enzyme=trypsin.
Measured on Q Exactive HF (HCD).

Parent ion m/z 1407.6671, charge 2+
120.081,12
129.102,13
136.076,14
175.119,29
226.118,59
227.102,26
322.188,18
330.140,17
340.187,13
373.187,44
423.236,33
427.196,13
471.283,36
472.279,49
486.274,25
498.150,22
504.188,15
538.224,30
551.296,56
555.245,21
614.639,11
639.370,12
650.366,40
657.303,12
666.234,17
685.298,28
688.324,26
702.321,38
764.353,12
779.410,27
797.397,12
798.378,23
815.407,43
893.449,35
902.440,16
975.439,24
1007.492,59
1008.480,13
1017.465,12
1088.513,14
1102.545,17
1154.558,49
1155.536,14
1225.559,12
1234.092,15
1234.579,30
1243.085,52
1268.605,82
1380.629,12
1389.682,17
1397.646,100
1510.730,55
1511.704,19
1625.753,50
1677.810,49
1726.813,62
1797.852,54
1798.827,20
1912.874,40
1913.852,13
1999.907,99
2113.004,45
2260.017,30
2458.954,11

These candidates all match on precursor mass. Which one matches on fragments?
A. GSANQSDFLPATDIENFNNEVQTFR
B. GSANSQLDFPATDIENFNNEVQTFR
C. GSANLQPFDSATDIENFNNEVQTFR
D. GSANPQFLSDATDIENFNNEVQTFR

Final answer: D, GSANPQFLSDATDIENFNNEVQTFR.

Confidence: 0.90
Fragment annotation: 120.081 (imm. F) | 175.119 (y1) | 226.118 (int(PQ)) | 322.188 (y2) | 330.140 (b4) | 373.187 (int(PQF)) | 423.236 (y3) | 427.196 (b5) | 486.274 (int(PQFL)) | 538.224 (b6-NH3) | 551.296 (y4) | 650.366 (y5) | 685.298 (b7-NH3) | 702.321 (b7) | 779.410 (y6) | 797.397 (b8-H2O) | 798.378 (b8-NH3) | 815.407 (b8) | 893.449 (y7) | 902.440 (b9) | 1007.492 (y8) | 1017.465 (b10) | 1088.513 (b11) | 1154.558 (y9) | 1234.092 (y21-H2O²⁺) | 1234.579 (y21-NH3²⁺) | 1243.085 (y21²⁺) | 1268.605 (y10) | 1380.629 (y11-NH3) | 1397.646 (y11) | 1510.730 (y12) | 1625.753 (y13) | 1726.813 (y14) | 1797.852 (y15) | 1912.874 (y16) | 1999.907 (y17) | 2113.004 (y18)